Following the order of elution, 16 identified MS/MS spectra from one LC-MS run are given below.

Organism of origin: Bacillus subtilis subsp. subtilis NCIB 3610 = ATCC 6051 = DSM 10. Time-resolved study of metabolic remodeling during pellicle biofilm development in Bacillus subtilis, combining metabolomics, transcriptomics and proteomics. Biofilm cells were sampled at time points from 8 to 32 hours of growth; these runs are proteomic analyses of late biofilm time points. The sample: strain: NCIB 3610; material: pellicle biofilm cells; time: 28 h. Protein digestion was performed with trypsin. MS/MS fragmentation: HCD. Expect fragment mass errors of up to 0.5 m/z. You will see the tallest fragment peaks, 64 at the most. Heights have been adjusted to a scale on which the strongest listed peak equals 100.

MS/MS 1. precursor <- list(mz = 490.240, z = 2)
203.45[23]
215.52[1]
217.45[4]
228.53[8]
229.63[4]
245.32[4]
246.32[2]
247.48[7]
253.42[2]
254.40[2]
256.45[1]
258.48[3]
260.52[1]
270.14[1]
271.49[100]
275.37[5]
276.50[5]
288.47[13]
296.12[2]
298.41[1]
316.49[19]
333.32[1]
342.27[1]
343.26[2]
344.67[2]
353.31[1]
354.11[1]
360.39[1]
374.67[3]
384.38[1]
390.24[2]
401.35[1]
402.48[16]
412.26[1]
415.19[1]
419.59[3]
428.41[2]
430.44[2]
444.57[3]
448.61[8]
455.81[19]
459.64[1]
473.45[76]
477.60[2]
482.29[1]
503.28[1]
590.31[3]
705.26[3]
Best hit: (-17.03)-QYDSEVKK
ID confidence: strong
Chemical formula: C43H66N10O16
Protein match: Flotillin-like protein FloT (floT, O32076)
Measured neutral mass: 978.465 Da
Order taken from the database: Q1-D3, S4-V6
Assignments: {"275.37": "y2", "590.31": "y5", "705.26": "b6"}

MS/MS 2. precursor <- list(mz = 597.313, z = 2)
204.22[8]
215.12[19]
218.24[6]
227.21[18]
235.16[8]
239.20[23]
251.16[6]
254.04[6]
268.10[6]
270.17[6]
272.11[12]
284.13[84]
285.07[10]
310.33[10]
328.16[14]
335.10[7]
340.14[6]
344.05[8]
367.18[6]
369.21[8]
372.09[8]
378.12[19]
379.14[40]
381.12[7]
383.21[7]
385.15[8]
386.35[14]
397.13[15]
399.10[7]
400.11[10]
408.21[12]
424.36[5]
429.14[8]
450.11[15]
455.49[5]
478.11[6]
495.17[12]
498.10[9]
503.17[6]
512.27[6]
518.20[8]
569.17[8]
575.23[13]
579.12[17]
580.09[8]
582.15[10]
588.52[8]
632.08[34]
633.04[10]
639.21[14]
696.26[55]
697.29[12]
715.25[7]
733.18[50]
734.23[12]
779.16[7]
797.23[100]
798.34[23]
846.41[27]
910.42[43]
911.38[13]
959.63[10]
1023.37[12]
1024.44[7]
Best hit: AVIITGGSSGM(+15.99)GK
ID confidence: very strong
Chemical formula: C49H88N14O18S
Protein match: Probable 2,4-dienoyl-CoA reductase [(2E)-enoyl-CoA-producing] (fadH, O34717)
Measured neutral mass: 1192.611 Da
Order taken from the database: A1-V2, G10-M11, G12-K13
Assignments: {"204.22": "y2", "284.13": "b3", "369.21": "a4", "379.14": "b4-H2O", "397.13": "b4", "399.10": "y9^2", "408.21": "y4", "478.11": "y5-NH3", "495.17": "y5", "503.17": "y11-H2O^2", "512.27": "y11^2", "582.15": "y6", "588.52": "parent-H2O^2", "639.21": "y7", "696.26": "y8", "697.29": "y8 M+1", "797.23": "y9", "798.34": "y9 M+1", "910.42": "y10", "911.38": "y10 M+1", "1023.37": "y11", "1024.44": "y11 M+1"}

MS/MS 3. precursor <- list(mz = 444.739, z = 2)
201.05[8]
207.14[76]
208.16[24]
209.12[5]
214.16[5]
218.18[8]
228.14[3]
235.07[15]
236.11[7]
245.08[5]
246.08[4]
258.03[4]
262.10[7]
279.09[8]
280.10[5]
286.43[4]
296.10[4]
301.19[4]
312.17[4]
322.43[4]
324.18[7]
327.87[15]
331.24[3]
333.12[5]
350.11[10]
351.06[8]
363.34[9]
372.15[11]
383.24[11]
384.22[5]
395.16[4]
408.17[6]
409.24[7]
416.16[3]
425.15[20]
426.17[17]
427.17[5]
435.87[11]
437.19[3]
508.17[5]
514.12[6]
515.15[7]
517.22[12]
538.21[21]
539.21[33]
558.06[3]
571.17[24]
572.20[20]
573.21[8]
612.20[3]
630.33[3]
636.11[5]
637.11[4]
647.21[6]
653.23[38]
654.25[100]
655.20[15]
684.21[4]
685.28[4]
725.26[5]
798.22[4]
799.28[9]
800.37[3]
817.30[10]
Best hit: YAHWLAK
ID confidence: strong
Chemical formula: C44H61N11O9
Protein match: Asparagine synthetase [glutamine-hydrolyzing] 2 (asnH, P42113)
Measured neutral mass: 887.463 Da
Order taken from the database: A6-K7
Assignments: {"201.05": "y2-NH3", "207.14": "a2", "218.18": "y2", "235.07": "b2", "327.87": "y5^2", "331.24": "y3", "363.34": "y6^2", "372.15": "b3", "435.87": "parent-H2O^2", "517.22": "y4", "653.23": "b5-H2O", "654.25": "y5", "655.20": "y5 M+1"}

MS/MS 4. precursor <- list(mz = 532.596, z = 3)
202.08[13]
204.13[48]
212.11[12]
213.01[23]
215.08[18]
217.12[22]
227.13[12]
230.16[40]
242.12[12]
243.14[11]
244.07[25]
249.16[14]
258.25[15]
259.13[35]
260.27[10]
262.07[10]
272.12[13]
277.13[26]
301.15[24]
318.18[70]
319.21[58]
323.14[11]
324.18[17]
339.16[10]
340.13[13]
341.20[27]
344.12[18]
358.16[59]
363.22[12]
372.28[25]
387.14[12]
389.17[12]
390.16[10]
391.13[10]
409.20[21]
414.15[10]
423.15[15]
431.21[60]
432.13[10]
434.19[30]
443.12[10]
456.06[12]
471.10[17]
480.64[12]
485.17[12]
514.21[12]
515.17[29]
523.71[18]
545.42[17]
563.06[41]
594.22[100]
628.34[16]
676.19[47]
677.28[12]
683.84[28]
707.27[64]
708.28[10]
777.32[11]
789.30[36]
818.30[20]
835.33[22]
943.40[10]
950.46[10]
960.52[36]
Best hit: VIQMENDSQKFEK
ID confidence: strong
Chemical formula: C68H110N18O24S
Protein match: Putative prophage capsid protein XkdG (xkdG, P54327)
Measured neutral mass: 1594.766 Da
Order taken from the database: V1-I2, E5-N6, D7-K10, F11-K13
Assignments: {"213.01": "b2", "323.14": "b3-H2O", "324.18": "b3-NH3", "341.20": "b3", "358.16": "b6^2", "423.15": "y3", "563.06": "y9^2", "628.34": "y10^2"}

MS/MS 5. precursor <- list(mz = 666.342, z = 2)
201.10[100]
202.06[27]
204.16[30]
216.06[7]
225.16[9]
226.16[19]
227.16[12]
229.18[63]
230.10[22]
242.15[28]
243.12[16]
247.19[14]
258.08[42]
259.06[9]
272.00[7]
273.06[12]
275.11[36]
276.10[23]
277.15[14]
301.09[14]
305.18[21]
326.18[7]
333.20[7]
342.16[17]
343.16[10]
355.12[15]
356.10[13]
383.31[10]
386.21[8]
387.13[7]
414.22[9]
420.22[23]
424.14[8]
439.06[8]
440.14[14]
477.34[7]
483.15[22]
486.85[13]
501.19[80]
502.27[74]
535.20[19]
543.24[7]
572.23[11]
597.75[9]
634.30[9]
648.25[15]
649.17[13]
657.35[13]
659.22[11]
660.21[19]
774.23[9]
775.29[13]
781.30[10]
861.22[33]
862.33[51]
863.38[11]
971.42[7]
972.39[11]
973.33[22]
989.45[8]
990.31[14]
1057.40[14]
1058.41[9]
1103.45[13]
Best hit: HHYIFVTETGK
ID confidence: strong
Chemical formula: C62H90N16O17
Protein match: Putative HTH-type DNA-binding domain-containing acetyltransferase YbfA (ybfA, O31443)
Measured neutral mass: 1330.669 Da
Order taken from the database: Y3-I4, T7-E8, G10-K11
Assignments: {"204.16": "y2", "247.19": "a2", "275.11": "b2", "305.18": "y3", "420.22": "b3-H2O", "535.20": "y5", "597.75": "y10^2", "634.30": "y6", "657.35": "parent-H2O^2", "781.30": "y7", "1057.40": "y9", "1058.41": "y9 M+1"}

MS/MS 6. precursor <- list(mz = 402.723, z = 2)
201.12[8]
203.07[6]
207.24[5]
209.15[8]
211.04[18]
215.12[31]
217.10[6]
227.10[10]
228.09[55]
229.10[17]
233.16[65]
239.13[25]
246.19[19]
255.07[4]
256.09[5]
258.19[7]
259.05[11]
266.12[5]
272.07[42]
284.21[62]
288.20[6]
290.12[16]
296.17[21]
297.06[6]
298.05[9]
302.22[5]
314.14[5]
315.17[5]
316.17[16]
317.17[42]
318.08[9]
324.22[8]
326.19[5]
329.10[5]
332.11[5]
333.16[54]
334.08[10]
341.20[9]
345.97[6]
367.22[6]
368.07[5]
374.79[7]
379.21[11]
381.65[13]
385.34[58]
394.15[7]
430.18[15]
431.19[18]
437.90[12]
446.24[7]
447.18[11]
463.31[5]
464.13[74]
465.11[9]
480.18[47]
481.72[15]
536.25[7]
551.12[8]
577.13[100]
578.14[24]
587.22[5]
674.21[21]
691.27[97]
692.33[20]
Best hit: INIMSAR
ID confidence: very strong
Chemical formula: C33H61N11O10S
Protein match: Uncharacterized MFS-type transporter YfmI (yfmI, O34440)
Measured neutral mass: 803.431 Da
Order taken from the database: A6-R7
Assignments: {"211.04": "b2-NH3", "228.09": "b2", "246.19": "y2", "324.22": "b3-NH3", "333.16": "y3", "341.20": "b3", "446.24": "y4-H2O", "447.18": "y4-NH3", "464.13": "y4", "465.11": "y4 M+1", "577.13": "y5", "578.14": "y5 M+1", "691.27": "y6", "692.33": "y6 M+1"}

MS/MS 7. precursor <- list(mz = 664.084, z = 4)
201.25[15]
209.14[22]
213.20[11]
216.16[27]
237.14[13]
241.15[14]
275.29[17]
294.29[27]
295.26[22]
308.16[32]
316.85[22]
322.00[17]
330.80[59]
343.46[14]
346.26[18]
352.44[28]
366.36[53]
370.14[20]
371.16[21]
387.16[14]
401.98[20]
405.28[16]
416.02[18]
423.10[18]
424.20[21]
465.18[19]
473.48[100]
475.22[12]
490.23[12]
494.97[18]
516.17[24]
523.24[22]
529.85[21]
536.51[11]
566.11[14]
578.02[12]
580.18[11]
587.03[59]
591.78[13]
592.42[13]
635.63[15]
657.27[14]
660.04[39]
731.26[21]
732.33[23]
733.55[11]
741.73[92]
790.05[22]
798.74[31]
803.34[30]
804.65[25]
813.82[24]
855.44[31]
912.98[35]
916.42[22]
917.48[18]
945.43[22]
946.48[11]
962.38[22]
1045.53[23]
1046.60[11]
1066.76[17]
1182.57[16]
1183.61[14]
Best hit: TNAHVHAVDINPAMHEIAQEEAKK
ID confidence: very strong
Chemical formula: C113H181N35O37S
Protein match: Uncharacterized protein YxbB (yxbB, P46326)
Measured neutral mass: 2652.307 Da
Order taken from the database: T1-N2, A3-H4, V8-D9, P12-A13, Q19-E20
Assignments: {"216.16": "b2", "275.29": "y2", "330.80": "b6^2", "346.26": "y3", "366.36": "b7^2", "424.20": "b4", "473.48": "b9^2", "475.22": "y4", "523.24": "b5", "529.85": "b10^2", "587.03": "b11^2", "591.78": "y10^2", "657.27": "y11^2", "731.26": "b7", "732.33": "y6", "741.73": "y13^2", "798.74": "y14^2", "803.34": "y7", "916.42": "y8", "945.43": "b9", "946.48": "b9 M+1", "1045.53": "y9", "1046.60": "y9 M+1", "1182.57": "y10", "1183.61": "y10 M+1"}

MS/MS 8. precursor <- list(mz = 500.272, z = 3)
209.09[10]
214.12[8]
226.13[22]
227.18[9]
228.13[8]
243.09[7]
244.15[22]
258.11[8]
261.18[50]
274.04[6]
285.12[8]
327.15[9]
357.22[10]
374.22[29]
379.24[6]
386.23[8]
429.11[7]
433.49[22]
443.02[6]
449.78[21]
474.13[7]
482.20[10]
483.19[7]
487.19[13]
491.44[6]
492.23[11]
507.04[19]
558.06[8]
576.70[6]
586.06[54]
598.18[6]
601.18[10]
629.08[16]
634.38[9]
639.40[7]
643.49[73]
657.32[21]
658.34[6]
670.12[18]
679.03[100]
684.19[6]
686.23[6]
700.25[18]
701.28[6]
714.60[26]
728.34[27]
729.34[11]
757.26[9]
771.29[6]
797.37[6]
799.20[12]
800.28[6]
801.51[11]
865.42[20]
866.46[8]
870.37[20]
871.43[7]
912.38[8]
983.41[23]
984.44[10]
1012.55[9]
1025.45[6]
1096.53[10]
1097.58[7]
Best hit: AAADGTFHAGIILNK
ID confidence: very strong
Chemical formula: C67H107N19O20
Protein match: Bacillopeptidase F (bpr, P16397)
Measured neutral mass: 1497.794 Da
Order taken from the database: G5-T6, G10-I11, N14-K15
Assignments: {"214.12": "b3", "243.09": "y2-H2O", "261.18": "y2", "374.22": "y3", "386.23": "b8^2", "433.49": "y8^2", "487.19": "y4", "507.04": "y9^2 or b11^2", "576.70": "y11-H2O^2", "586.06": "y11^2", "634.38": "y12-H2O^2 or b7", "639.40": "y6-H2O", "643.49": "y12^2", "657.32": "y6", "658.34": "y6 M+1", "679.03": "y13^2", "714.60": "y14^2", "728.34": "y7", "729.34": "y7 M+1", "771.29": "b8", "865.42": "y8", "866.46": "y8 M+1", "1012.55": "y9", "1096.53": "y10-NH3", "1097.58": "y10-NH3 M+1"}

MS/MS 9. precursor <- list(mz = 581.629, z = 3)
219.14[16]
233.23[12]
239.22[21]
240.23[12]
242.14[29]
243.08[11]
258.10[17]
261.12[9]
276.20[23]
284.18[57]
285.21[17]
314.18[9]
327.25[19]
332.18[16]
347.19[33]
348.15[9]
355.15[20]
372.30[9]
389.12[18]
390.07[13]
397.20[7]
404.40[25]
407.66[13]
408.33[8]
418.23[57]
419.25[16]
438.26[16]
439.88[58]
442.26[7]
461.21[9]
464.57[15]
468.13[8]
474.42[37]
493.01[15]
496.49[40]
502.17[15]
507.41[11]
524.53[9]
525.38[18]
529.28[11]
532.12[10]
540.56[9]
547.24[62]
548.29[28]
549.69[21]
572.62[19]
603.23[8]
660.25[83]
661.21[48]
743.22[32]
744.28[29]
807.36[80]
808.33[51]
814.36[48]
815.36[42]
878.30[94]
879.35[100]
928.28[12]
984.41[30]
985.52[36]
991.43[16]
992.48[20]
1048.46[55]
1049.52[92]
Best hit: DGKETYGLFKEAQTR
ID confidence: strong
Chemical formula: C76H119N21O26
Measured neutral mass: 1741.865 Da
Order taken from the database: G2-Y6, F9-A12, T14-R15
Assignments: {"258.10": "y2-H2O", "276.20": "y2", "404.40": "y3", "525.38": "y9^2", "814.36": "y14^2", "879.35": "y7", "992.48": "y8", "1049.52": "y9"}

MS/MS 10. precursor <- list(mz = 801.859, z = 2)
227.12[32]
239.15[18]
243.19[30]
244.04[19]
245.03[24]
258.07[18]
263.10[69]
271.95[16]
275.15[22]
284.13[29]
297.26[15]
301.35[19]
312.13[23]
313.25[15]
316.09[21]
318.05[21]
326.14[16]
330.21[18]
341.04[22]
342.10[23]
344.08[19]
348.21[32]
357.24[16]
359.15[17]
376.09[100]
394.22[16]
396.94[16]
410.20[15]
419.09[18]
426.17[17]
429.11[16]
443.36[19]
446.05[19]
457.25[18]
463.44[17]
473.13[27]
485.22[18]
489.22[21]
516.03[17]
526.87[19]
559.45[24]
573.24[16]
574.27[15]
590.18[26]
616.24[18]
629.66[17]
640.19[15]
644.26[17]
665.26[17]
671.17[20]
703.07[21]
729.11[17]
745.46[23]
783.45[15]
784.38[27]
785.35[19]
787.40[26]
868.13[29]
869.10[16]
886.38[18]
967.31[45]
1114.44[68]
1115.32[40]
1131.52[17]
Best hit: M(+15.99)DIIFVC(+57.02)TGNTC(+57.02)R
ID confidence: strong
Chemical formula: C65H107N19O22S3
Protein match: Protein-arginine-phosphatase (ywlE, P39155)
Measured neutral mass: 1601.703 Da
Order taken from the database: M1-D2, V6-R13
Assignments: {"245.03": "b2-H2O", "263.10": "b2", "318.05": "y2-NH3", "348.21": "a3", "376.09": "b3", "419.09": "y3-NH3", "489.22": "b4", "590.18": "y5-NH3", "967.31": "y8", "1114.44": "y9", "1115.32": "y9 M+1"}

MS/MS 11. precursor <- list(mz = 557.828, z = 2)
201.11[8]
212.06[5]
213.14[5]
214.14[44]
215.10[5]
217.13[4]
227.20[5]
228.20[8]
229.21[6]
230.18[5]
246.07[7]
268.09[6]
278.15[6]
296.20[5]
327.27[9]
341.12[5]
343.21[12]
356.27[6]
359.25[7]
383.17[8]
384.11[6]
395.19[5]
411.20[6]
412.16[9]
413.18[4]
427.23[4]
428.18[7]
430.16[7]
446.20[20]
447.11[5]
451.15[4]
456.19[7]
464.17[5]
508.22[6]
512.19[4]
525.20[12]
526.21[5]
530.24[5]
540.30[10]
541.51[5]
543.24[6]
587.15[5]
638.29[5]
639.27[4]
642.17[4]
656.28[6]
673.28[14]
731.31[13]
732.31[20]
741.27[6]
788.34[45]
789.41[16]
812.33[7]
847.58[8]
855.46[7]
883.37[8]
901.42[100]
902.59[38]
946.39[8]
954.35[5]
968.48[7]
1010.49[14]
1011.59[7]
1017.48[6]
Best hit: NVIDNISLVK
ID confidence: very strong
Chemical formula: C49H87N13O16
Protein match: CdaA regulatory protein CdaR (cdaR, O34659)
Measured neutral mass: 1113.641 Da
Order taken from the database: N1-V2, N5-I6
Assignments: {"214.14": "b2", "246.07": "y2", "327.27": "b3", "341.12": "y3-H2O", "359.25": "y3", "428.18": "y4-H2O", "446.20": "y4", "447.11": "y4 M+1", "451.15": "y8^2", "656.28": "y6-NH3", "673.28": "y6", "788.34": "y7", "789.41": "y7 M+1", "883.37": "y8-H2O", "901.42": "y8", "902.59": "y8 M+1", "968.48": "b9"}

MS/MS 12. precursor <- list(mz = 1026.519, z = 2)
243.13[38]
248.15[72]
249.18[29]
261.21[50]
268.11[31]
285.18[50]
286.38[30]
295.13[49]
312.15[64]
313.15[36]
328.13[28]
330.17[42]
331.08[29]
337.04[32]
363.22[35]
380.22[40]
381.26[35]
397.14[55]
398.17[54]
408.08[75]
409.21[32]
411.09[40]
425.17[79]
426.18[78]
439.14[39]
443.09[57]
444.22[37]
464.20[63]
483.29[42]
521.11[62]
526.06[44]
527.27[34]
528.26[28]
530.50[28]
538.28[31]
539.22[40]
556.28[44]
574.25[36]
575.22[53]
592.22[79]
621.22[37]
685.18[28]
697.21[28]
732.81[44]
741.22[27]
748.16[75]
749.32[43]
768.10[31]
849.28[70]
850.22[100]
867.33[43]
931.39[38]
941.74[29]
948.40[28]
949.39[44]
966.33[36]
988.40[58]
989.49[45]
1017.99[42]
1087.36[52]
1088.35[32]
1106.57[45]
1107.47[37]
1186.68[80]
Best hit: GNASLLFENGTVTGVQTDTK
ID confidence: very strong
Chemical formula: C87H142N24O33
Protein match: Uncharacterized oxidoreductase YurR (yurR, O32159)
Measured neutral mass: 2051.023 Da
Order taken from the database: G1-A3, F7-N9, G10-T11, G14-V15, T19-K20
Assignments: {"243.13": "b3", "248.15": "y2", "330.17": "b4", "363.22": "y3", "425.17": "b5-H2O", "443.09": "b5", "464.20": "y4", "539.22": "b6-NH3", "556.28": "b6", "592.22": "y5", "685.18": "b7-H2O", "748.16": "y7", "749.32": "y7 M+1", "849.28": "y8", "948.40": "y9", "1106.57": "y11", "1107.47": "y11 M+1"}

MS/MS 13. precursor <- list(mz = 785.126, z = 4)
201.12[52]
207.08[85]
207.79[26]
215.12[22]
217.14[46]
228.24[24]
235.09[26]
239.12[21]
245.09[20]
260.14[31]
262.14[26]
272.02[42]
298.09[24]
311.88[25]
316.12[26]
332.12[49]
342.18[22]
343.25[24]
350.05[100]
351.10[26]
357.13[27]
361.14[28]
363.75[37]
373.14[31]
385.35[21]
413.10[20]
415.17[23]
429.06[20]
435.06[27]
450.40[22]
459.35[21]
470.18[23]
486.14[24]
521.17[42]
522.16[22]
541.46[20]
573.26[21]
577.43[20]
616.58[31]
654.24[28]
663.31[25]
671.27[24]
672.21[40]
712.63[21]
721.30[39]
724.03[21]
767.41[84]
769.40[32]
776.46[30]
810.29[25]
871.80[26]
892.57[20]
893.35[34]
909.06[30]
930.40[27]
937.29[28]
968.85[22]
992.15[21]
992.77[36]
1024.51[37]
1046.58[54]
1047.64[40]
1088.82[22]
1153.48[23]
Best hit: FSDLGVDVKEDDTM(+15.99)DITGHGAGNLIC(+57.02)TLK
ID confidence: very strong
Chemical formula: C132H213N35O49S2
Protein match: Uncharacterized protein YqjE (yqjE, P54542)
Measured neutral mass: 3136.475 Da
Order taken from the database: F1-S2, G5-V8, D11-I16, T17-I25, L28-K29
Assignments: {"207.08": "a2", "235.09": "b2", "260.14": "y2", "350.05": "b3", "351.10": "b3 M+1", "361.14": "y3", "521.17": "y4", "671.27": "y13^2", "892.57": "y25^3", "1024.51": "y19^2", "1046.58": "y10 or b19^2", "1088.82": "y20^2", "1153.48": "y21^2"}

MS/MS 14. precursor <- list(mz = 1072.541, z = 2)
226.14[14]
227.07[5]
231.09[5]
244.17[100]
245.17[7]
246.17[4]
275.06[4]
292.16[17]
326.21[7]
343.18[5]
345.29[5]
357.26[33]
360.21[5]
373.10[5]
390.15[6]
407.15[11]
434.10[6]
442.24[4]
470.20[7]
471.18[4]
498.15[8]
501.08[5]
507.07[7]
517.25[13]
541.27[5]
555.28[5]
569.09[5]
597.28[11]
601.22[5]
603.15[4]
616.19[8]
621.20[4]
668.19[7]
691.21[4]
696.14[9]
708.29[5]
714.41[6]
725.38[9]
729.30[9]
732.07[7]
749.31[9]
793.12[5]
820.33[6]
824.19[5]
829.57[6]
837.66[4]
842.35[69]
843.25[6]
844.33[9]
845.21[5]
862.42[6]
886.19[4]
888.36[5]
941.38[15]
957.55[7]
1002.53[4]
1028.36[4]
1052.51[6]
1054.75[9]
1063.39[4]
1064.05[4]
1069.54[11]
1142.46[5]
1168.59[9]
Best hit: YKDGNFYNNALDSTAILPK
ID confidence: very strong
Chemical formula: C97H146N24O31
Protein match: Oligopeptide-binding protein AppA (appA, P42061)
Measured neutral mass: 2143.067 Da
Order taken from the database: Y1-K2, G4-F6, N9-A10, S13-T14, A15-I16, P18-K19
Assignments: {"226.14": "y2-H2O", "244.17": "y2", "275.06": "b2-NH3", "292.16": "b2", "357.26": "y3", "390.15": "b3-NH3", "407.15": "b3", "541.27": "y5", "708.29": "b6-NH3", "725.38": "b6", "729.30": "y7", "844.33": "y8", "845.21": "y8 M+1", "888.36": "b7", "957.55": "y9", "1002.53": "b8"}

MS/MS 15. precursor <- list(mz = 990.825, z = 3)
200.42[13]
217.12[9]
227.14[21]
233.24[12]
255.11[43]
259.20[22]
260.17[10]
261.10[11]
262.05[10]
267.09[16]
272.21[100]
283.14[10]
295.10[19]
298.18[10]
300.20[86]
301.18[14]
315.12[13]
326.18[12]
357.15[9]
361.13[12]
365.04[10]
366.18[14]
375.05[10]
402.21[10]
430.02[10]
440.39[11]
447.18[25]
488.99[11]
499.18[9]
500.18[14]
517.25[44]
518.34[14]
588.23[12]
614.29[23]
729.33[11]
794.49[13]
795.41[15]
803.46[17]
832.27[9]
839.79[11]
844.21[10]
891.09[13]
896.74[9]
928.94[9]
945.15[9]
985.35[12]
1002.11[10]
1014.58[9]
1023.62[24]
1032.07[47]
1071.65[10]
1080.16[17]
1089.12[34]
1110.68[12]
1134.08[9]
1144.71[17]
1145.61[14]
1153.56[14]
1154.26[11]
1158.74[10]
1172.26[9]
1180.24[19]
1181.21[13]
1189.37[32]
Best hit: WLFFAENPSSADTYRETIIPDWRR
ID confidence: strong
Chemical formula: C137H196N36O39
Protein match: Putative ribosomal N-acetyltransferase YdaF (ydaF, P96579)
Measured neutral mass: 2969.453 Da
Order taken from the database: P8-S10, A11-D12, T13-I19, P20-D21, W22-R24
Assignments: {"259.20": "y3^2", "272.21": "a2", "300.20": "b2", "447.18": "b3", "499.18": "y3-H2O", "517.25": "y3", "518.34": "y3 M+1", "614.29": "y4-H2O", "729.33": "y5", "794.49": "b6 or y12-H2O^2", "803.46": "y12^2", "896.74": "y14^2", "928.94": "y23^3", "1032.07": "y17^2", "1089.12": "y18^2", "1153.56": "y19^2", "1189.37": "y20^2"}

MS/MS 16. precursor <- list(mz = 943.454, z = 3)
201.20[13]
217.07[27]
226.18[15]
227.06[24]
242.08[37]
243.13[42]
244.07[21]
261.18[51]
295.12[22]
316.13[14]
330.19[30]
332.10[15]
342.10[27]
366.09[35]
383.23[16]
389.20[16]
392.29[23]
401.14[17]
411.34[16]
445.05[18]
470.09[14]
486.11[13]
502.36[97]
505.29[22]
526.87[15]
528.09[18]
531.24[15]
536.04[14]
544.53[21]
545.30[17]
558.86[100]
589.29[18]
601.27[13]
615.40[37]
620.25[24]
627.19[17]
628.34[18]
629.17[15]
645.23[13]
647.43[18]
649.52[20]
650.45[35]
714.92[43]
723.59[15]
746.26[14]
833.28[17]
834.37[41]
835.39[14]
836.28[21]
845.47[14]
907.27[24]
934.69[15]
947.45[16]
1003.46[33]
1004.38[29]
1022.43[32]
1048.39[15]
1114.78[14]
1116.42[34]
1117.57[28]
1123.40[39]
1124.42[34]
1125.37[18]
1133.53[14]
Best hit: M(+15.99)FAKPAPEDIISELFTDASEDLMNK
ID confidence: very strong
Chemical formula: C124H194N28O43S2
Protein match: Uncharacterized protein YitL (yitL, O06747)
Measured neutral mass: 2827.340 Da
Order taken from the database: M1-F2, K4-D9, S12-E13, L14-F15, S19-E20, N24-K25
Assignments: {"243.13": "y2-H2O", "261.18": "y2", "295.12": "b2", "366.09": "b3", "392.29": "y3", "502.36": "b9^2", "505.29": "y4", "558.86": "b10^2", "615.40": "b11^2", "620.25": "y5", "645.23": "b6-NH3", "723.59": "b13^2", "836.28": "y7", "907.27": "y8", "1003.46": "b9", "1022.43": "y9", "1116.42": "b10", "1117.57": "b10 M+1", "1123.40": "y10", "1124.42": "y10 M+1"}